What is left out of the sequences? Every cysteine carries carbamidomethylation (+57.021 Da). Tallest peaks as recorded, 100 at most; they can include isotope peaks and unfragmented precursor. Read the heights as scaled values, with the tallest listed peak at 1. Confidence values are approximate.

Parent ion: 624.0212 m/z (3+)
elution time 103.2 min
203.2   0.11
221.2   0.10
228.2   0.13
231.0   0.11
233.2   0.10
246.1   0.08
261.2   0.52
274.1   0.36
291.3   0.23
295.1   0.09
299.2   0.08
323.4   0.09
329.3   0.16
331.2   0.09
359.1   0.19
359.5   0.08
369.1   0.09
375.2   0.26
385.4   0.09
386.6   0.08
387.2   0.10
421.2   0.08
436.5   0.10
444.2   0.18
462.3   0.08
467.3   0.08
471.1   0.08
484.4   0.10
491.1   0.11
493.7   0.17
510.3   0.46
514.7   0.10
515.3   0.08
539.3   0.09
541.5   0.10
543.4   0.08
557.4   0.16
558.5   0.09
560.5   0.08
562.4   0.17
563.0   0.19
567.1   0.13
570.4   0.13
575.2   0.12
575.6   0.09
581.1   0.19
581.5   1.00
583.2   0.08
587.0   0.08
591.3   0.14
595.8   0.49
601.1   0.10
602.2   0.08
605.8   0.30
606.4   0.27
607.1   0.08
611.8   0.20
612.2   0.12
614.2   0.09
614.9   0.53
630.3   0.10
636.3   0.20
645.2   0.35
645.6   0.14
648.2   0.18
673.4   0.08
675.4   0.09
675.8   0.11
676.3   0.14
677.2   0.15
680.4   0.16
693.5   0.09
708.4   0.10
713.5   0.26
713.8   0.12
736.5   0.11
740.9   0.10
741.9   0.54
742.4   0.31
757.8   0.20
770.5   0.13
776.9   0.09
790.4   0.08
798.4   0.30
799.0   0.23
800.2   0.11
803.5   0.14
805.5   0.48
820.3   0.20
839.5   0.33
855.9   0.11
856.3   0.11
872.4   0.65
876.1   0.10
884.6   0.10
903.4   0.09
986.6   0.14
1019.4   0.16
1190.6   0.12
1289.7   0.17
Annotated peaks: 274.1 = y2 +VR | 387.2 = y3 +I | 484.4 = y4 +P | 581.5 = y5 +P | 680.4 = y6 +V | 563.0 = y10²⁺ | 676.3 = y12²⁺ +AR | 740.9 = y13²⁺ +E | 805.5 = y14²⁺ +E | 261.2 = b2 +LF | 1190.6 = b10 | 595.8 = b10²⁺ | 1289.7 = b11 +V | 645.2 = b11²⁺ | 742.4 = b13²⁺ +PP | 799.0 = b14²⁺ +I | 467.3 = y4-NH3 | 587.0 = b10-H2O²⁺ | 839.5 = b15-H2O²⁺ | 233.2 = a2
Sequence: LFEEARPLSFVPPIVR - almost certain, 99%
Elemental formula: C89H140N22O22; Precursor mass error: -5.1 ppm; Bond coverage: 9 of 15; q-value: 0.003; Observed mass: 1869.042 Da

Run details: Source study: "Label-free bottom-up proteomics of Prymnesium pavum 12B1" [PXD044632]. The material is from Prymnesium parvum. Experimental condition: strain: 12B1; material: lyophilized cell pellet; extract: tryptic peptides (urea/SDS lysate). Protein digestion was performed with trypsin. Run on Orbitrap Fusion, fragmented with CID. Expect fragment mass errors of up to 0.5 m/z.